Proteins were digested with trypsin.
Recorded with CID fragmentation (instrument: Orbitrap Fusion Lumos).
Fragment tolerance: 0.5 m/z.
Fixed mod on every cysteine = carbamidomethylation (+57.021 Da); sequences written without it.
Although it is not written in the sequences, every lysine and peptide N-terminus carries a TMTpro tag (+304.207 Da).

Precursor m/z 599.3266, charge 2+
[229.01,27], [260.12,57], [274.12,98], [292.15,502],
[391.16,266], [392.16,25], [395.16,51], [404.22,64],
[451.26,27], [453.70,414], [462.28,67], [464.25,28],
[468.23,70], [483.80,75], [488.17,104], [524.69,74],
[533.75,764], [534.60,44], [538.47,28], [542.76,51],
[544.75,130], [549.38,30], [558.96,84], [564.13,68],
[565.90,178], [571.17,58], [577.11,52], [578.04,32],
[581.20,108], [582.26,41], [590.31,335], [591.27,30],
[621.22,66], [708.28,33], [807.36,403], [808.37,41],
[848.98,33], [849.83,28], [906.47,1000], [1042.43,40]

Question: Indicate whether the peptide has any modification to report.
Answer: No modification to report.

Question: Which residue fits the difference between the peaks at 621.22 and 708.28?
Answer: The peaks are 87.06 apart, matching serine (S) with residue mass 87.03.

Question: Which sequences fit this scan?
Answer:
1. SGTASVVCL 0.99

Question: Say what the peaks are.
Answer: 906.47 [b7] | 292.15 [y2] | 807.36 [b6] | 590.31 [precursor-18^2] | 391.16 [y3] | 274.12 [y2-18] | 621.22 [b4] | 577.11 [y5] | 808.37 [b6 M+1] | 708.28 [b5]

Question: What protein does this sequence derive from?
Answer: Immunoglobulin kappa constant (IGKC, P01834), residues 20 to 28 (not unique: other genes encoding it, 1).

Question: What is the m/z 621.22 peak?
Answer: m/z 621.22 is assigned as b4, that is, the first 4 residues (SGTA), charge 1+.